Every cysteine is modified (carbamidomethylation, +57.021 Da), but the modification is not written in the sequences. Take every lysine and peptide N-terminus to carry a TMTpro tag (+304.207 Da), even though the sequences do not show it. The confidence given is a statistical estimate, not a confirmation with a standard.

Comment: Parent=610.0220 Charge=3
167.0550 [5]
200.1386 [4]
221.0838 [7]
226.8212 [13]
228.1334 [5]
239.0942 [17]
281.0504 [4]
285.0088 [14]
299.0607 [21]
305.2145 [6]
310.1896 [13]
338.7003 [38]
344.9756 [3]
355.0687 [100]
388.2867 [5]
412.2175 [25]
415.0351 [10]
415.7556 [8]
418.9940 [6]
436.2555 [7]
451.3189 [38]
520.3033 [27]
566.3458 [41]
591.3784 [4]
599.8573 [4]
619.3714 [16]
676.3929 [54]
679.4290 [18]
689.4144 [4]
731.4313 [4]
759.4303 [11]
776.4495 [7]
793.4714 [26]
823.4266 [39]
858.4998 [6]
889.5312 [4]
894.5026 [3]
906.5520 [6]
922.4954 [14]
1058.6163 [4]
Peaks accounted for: 451.3189 -> y1 | 566.3458 -> y2 | 679.4290 -> y3 | 793.4714 -> y4 | 906.5520 -> y5 | 520.3033 -> b2 | 619.3714 -> b3 | 676.3929 -> b4 | 823.4266 -> b5 | 922.4954 -> b6 | 776.4495 -> y4-NH3 | 889.5312 -> y5-NH3 | 759.4303 -> b5-CH4SO | 858.4998 -> b6-CH4SO | 591.3784 -> a3 | 894.5026 -> a6 | 200.1386 -> internal QV-CO | 228.1334 -> internal QV | 305.2145 -> cleaved tag
Candidates, best first: {"SQVGM(ox)VLNLDK": "99%"}
Mass error: +1.1 ppm
Explained intensity: 51%
Bond coverage: 9 of 10
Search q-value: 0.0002
Precursor neutral mass: 1827.044 Da
Residues the ladder does not order: S1-Q2

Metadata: Digestion of the proteins employed trypsin. Mass spectrometer used: Orbitrap Fusion Lumos.